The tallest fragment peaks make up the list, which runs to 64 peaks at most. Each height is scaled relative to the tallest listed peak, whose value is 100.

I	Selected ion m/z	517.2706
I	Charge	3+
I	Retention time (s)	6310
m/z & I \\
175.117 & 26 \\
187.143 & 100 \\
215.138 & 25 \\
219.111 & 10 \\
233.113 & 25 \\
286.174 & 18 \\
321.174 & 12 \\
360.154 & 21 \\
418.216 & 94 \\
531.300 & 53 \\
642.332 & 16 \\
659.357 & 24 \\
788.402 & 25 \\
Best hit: TLAFETVEQLGWR (99%)
Formula: C71H108N18O21; Mass error: -2.4 ppm; Matched intensity: 87%; Bond coverage: 7 of 12; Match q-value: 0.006; Precursor neutral mass: 1548.790 Da
Fragment matches:
175.117,y1
418.216,y3
531.300,y4
659.357,y5
788.402,y6
215.138,b2
286.174,b3
642.332,y5-NH3
187.143,a2
219.111,int. AF

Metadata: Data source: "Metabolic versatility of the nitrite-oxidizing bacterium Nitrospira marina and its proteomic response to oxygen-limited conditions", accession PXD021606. Organism: Nitrospira marina Nb-295. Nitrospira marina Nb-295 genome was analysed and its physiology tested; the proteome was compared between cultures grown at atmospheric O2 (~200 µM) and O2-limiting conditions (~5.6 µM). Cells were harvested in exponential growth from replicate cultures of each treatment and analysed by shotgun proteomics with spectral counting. Cleavage enzyme: trypsin. Instrument = Q Exactive.